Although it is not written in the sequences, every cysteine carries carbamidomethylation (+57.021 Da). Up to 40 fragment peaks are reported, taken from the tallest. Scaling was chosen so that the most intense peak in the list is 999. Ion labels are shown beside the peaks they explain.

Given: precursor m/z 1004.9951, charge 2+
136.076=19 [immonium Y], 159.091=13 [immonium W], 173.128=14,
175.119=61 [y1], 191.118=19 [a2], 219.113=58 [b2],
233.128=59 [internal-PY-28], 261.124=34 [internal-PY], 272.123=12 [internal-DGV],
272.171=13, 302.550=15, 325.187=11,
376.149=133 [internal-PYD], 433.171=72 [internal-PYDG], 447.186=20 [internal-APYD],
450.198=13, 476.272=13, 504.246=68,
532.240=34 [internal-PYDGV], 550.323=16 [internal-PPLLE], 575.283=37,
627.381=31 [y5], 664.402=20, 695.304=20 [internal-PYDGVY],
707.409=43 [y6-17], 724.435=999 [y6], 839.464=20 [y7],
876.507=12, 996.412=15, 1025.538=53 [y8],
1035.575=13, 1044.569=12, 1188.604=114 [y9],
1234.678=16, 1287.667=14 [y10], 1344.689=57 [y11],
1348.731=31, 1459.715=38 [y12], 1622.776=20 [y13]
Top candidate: FAAPYDGVYWDPPLLER (99%)
Monoisotopic mass: 2007.9731 Da
Precursor error: +1.3 ppm
Cleavages seen: 11 of 16
Observed mass: 2007.976 Da
Residues the ladder does not order: F1-A2, A3-P4, P13-E16
Probable second peptide in the scan: AVSSTTINSLASTLSVELSK (2+), giving 476.27 is y4, 876.51 is y8, 1234.68 is y12, 1348.73 is y13

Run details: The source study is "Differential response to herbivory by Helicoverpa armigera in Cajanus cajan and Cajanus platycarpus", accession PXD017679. Species: Cajanus cajan. Digestion protease: trypsin. The mass spectrometer used for acquisition was Q Exactive HF.